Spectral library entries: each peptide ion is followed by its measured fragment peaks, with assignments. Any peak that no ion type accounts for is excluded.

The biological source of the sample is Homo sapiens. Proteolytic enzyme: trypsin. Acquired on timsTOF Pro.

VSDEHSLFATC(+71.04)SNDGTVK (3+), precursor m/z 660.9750
360.682 / 623 y7²⁺;
404.252 / 1137 y4;
498.227 / 2256 y9²⁺;
568.240 / 1052 b5;
633.320 / 3823 y6;
637.260 / 684 b6-H2O;
655.262 / 1302 b6;
720.352 / 10000 y7;
750.339 / 1355 b7-H2O;
768.354 / 5703 b7;
831.389 / 840 y15-H2O²⁺;
876.389 / 1497 y8-H2O;
887.425 / 4390 a8;
894.396 / 6289 y8;
915.424 / 6445 b8;
941.423 / 2058 y17²⁺;
968.444 / 944 b9-H2O;
986.459 / 3789 b9;
995.438 / 2666 y9;
1066.481 / 1571 y10;
1069.486 / 1345 b10-H2O;
1087.499 / 2661 b10
ID confidence: 99%

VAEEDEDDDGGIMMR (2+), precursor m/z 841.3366
306.160 / 2186 y2;
330.127 / 1950 internal AEE;
360.103 / 1503 internal DED;
429.200 / 1997 b4;
437.198 / 5452 y3;
526.218 / 1140 b5-H2O;
544.225 / 2467 b5;
607.301 / 1398 y5;
627.240 / 1069 y11²⁺;
655.260 / 1656 b6-H2O;
664.325 / 4781 y6;
683.262 / 1069 y12-NH3²⁺;
691.775 / 1845 y12²⁺;
779.347 / 1856 y7;
894.385 / 2926 y8;
1009.406 / 4384 y9;
1138.451 / 8047 y10;
1253.473 / 2115 y11;
1493.557 / 3736 y13-H2O;
1511.566 / 5265 y13;
1681.674 / 10000 precursor
ID confidence: 99%